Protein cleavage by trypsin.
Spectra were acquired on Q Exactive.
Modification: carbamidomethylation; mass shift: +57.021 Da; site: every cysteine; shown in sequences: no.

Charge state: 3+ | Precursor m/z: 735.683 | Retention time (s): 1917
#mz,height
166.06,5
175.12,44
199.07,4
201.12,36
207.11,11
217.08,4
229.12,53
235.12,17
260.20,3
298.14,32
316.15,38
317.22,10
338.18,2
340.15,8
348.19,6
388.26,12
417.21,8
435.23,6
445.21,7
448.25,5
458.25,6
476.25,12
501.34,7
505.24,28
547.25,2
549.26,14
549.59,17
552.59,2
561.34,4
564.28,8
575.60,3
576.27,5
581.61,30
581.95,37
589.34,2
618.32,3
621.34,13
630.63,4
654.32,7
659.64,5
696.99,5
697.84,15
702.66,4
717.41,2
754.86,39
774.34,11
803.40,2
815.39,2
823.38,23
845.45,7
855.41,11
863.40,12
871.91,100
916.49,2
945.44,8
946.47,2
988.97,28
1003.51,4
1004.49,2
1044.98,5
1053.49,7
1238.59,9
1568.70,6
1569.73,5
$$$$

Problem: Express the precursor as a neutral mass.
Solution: 2204.027 Da, where the mass equals 3 times (m/z − 1.00728).

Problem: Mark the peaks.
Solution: {"y1": 175.12, "y4": 505.24, "y7": 774.34, "y9++": 547.25, "y11++": 654.32, "y12++": 697.84, "y13++": 754.86, "y14++": 823.38, "y15++": 871.91, "y16++": 945.44, "y16+++": 630.63, "y17++": 988.97, "y17+++": 659.64, "y18++": 1053.49, "y18+++": 702.66, "b2": 229.12, "b3": 316.15, "y15-NH3++": 863.40, "y18-NH3++": 1044.98, "b3-H2O": 298.14, "b4-H2O": 445.21, "a2": 201.12, "int. ES-H2O": 199.07, "int. ES": 217.08}

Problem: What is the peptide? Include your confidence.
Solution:
1. VESFPHNSTIYRPGDNTDR: 99%